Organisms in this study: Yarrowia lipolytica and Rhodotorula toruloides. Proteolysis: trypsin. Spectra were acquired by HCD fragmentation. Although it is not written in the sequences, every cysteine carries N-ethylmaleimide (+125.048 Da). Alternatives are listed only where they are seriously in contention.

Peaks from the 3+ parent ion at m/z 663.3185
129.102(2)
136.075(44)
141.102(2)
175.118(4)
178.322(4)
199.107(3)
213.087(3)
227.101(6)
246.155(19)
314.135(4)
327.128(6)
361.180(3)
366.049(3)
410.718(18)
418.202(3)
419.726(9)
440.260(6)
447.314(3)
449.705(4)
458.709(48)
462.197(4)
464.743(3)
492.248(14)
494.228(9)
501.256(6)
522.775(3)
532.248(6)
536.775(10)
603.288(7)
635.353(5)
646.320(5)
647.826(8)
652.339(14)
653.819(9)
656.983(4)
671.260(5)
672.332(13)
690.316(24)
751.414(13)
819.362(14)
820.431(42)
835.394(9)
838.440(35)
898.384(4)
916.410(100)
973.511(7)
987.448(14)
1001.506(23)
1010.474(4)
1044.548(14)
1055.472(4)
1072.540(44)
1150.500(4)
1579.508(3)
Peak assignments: y1 +R (175.118) | y2 +A (246.155) | y3 +D (361.180) | y4 +G (418.202) | y5 +N (532.248) | y6 +A (603.288) | y7 +S (690.316) | y8 +E (819.362) | y9 +P (916.410) | y9^2 (458.709) | y10 +A (987.448) | y10^2 (494.228) | y11 +Y (1150.500) | b4 (440.260) | b6 +PD (652.339) | b7 +V (751.414) | b8 +S (838.440) | b8^2 (419.726) | b9 +Y (1001.506) | b9^2 (501.256) | b10 +A (1072.540) | b10^2 (536.775) | y9-18^2 (449.705) | b8-18 (820.431) | b8-18^2 (410.718) | b9-18^2 (492.248) | a9 (973.511) | a10 (1044.548) | internal PE-28 (199.107) | internal PD (213.087) | internal PE (227.101) | internal PES (314.135) | immonium Y (136.075)
Proposed peptide: RPSVPDVSYAPESANGDAR [99%]
Elemental formula: C83H130N26O31; Mass error: -2.9 ppm; Explained intensity: 85%; Backbone bonds with an ion: 14 of 18